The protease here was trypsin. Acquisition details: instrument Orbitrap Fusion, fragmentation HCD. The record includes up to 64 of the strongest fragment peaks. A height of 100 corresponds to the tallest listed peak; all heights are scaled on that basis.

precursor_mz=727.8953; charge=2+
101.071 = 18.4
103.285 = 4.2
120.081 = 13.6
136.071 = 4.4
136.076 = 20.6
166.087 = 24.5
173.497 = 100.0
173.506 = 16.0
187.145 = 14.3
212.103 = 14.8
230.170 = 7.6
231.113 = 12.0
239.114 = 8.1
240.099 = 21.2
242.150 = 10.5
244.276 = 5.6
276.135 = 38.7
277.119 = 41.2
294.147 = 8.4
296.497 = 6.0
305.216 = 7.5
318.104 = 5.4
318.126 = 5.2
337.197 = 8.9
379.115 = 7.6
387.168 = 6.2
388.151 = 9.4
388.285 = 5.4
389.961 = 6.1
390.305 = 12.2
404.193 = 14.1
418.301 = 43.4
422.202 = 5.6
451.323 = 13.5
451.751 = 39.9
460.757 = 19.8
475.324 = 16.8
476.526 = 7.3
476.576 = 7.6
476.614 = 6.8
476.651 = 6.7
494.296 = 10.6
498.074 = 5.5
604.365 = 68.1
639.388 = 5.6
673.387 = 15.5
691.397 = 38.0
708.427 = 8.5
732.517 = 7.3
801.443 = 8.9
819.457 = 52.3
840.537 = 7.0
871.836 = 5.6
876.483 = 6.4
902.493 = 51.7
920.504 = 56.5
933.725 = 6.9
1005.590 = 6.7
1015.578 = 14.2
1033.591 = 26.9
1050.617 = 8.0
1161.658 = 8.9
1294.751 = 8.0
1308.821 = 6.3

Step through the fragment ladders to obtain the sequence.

The precursor's neutral mass is 1453.776 Da, given m/z 727.8953 and charge 2+.

y fragments, read from the C-terminus, starting with one water and one proton (19.018):
y1 166.087: +147.069 = F
y2 294.147: +128.060 = Q
y3 422.202: +128.055 = Q
Delta mass, final y ion to intact peptide (MH+): 1032.58 = an unread stretch

b ladder, starting at 1.007 for a proton, read from the N-terminus:
b1 418.301: +417.294 = L/I with the terminal +304.21
b2 475.324: +57.023 = G
b3 604.365: +129.041 = E
b4 691.397: +87.032 = S
b5 819.457: +128.060 = Q
b6 920.504: +101.047 = T
b7 1033.591: +113.087 = L/I
b8 1161.658: +128.067 = Q
From the final b ion to the whole peptide (MH+ minus water): 275.11 = a gap that may be F + Q (this step gives no order)

(tmtpro)-LGESQTLQQF is the matched peptide, and its calculated mass is 1453.774 Da. The mass differences alone cannot distinguish L from I.

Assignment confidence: 0.99
Ion assignments:
101.071	immonium Q
120.081	immonium F
166.087	y1+
242.150	internal LQ
276.135	y2-H2O+
277.119	y2-NH3+
294.147	y2+
305.216	tag ion
390.305	a1+
404.193	y3-H2O+
418.301	b1+
422.202	y3+
475.324	b2+
604.365	b3+
673.387	b4-H2O+
691.397	b4+
801.443	b5-H2O+
819.457	b5+
902.493	b6-H2O+
920.504	b6+
1005.590	a7+
1015.578	b7-H2O+
1033.591	b7+
1161.658	b8+